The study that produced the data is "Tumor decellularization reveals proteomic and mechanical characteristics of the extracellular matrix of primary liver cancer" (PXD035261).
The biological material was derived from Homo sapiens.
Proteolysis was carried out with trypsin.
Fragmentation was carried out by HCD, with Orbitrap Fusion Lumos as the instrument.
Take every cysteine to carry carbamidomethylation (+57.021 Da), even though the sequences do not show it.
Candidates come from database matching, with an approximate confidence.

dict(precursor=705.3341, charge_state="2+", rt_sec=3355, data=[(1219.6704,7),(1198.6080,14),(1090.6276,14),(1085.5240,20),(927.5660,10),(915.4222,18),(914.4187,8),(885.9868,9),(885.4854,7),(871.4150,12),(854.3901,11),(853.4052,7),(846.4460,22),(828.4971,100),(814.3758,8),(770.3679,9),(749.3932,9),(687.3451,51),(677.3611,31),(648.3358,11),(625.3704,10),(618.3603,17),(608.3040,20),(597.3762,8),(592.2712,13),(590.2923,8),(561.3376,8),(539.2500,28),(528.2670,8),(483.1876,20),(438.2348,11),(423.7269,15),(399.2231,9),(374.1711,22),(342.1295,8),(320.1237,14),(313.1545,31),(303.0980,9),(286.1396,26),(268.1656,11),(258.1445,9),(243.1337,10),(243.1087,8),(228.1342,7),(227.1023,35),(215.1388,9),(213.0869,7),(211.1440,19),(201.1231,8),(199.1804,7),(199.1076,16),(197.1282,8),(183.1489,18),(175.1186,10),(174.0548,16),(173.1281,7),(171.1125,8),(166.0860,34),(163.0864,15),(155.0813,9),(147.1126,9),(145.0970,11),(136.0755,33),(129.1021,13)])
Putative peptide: DGLLENQTPEFF - confident
Modifications: none | Chemical formula: C64H92N14O22 | Calculated mass: 1408.6511 Da | Precursor error: +1.8 ppm | Bonds covered: 7 of 11 | Protein match: Fatty acid synthase (FASN, P49327) | Position in protein: 1977-1988 | Specificity: one end was not made by the enzyme
Peaks accounted for:
y1 166.0860
a3 258.1445
b3 286.1396
y2 313.1545
b4 399.2231
b5 528.2670
y4 539.2500
b7 770.3679
b8-H2O 853.4052
b8-NH3 854.3901
b8 871.4150